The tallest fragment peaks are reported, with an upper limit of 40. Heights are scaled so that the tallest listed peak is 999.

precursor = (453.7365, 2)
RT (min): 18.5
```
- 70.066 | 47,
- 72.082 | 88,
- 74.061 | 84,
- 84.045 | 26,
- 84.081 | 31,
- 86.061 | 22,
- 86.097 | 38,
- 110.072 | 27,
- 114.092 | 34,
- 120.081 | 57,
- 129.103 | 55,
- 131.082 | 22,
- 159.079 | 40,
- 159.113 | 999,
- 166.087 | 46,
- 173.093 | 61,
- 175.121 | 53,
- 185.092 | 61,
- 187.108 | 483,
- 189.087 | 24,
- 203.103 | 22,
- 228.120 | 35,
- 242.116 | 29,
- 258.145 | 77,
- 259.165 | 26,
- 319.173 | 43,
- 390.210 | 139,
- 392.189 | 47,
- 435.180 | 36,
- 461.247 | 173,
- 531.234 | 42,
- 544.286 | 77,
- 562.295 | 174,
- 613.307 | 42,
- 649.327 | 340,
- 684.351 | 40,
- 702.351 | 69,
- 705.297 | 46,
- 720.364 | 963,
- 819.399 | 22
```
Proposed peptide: SVASTAAGSR
ID confidence: 0.99
Also possible: n/a
Modified residues: none | Calculated mass: 905.4567 Da | Mass error: +2.0 ppm | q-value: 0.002 | Protein's organism: Homo sapiens | Precursor neutral mass: 905.458 Da
Labelled peaks:
```
- 70.066 | 47 "unknown",
- 72.082 | 88 "imm V",
- 74.061 | 84 "imm T",
- 84.045 | 26 "unknown",
- 84.081 | 31 "unknown",
- 86.061 | 22 "unknown",
- 86.097 | 38 "unknown",
- 110.072 | 27 "unknown",
- 114.092 | 34 "unknown",
- 120.081 | 57 "unknown",
- 129.103 | 55 "unknown",
- 131.082 | 22 "unknown",
- 159.079 | 40 "unknown",
- 159.113 | 999 "a2",
- 166.087 | 46 "unknown",
- 173.093 | 61 "int. TA",
- 175.121 | 53 "y1",
- 185.092 | 61 "unknown",
- 187.108 | 483 "b2",
- 189.087 | 24 "int. ST",
- 203.103 | 22 "unknown",
- 228.120 | 35 "unknown",
- 242.116 | 29 "unknown",
- 258.145 | 77 "b3",
- 259.165 | 26 "unknown",
- 319.173 | 43 "y3",
- 390.210 | 139 "y4",
- 392.189 | 47 "unknown",
- 435.180 | 36 "unknown",
- 461.247 | 173 "y5",
- 531.234 | 42 "unknown",
- 544.286 | 77 "y6-H2O",
- 562.295 | 174 "y6",
- 613.307 | 42 "unknown",
- 649.327 | 340 "y7",
- 684.351 | 40 "unknown",
- 702.351 | 69 "y8-H2O",
- 705.297 | 46 "unknown",
- 720.364 | 963 "y8",
- 819.399 | 22 "unknown"
```

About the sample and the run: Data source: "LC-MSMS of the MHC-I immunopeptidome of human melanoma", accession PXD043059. organism=Homo sapiens. Recorded for this sample: extract: MHC class I immunoprecipitated peptides. Keep in mind that nobody digested this sample with a protease before measuring it. The measurements were made on orbitrap.